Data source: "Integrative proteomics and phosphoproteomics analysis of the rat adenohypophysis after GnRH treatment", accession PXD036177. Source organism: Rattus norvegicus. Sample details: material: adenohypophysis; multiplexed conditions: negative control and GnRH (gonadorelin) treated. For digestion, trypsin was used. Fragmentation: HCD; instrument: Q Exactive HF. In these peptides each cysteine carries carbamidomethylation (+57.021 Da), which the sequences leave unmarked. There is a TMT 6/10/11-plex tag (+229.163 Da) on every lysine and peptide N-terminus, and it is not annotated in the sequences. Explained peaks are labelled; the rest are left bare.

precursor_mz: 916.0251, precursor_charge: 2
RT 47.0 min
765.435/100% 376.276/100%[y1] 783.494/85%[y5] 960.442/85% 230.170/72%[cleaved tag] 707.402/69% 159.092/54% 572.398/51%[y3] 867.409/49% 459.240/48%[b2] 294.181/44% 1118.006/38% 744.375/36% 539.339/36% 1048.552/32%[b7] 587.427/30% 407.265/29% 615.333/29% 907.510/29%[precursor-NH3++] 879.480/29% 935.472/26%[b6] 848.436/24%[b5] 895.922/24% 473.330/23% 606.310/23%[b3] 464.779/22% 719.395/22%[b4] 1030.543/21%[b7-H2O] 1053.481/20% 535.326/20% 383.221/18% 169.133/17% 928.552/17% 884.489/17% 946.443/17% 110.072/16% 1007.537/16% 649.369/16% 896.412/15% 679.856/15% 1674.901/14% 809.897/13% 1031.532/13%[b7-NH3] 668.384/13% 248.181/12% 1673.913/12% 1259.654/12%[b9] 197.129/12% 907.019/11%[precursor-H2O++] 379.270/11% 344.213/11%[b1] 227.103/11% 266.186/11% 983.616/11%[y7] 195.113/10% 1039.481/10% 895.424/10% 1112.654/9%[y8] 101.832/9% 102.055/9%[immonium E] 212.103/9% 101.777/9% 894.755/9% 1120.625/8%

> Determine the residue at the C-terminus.
Lysine, written K.

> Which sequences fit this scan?
1. NDFIESLPNPVK 0.99

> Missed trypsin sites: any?
No missed cleavages.

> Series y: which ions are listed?
y1, y3, y5, y7 and y8.

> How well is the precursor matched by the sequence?
The computed m/z is 916.0219; the error is therefore +3.5 ppm.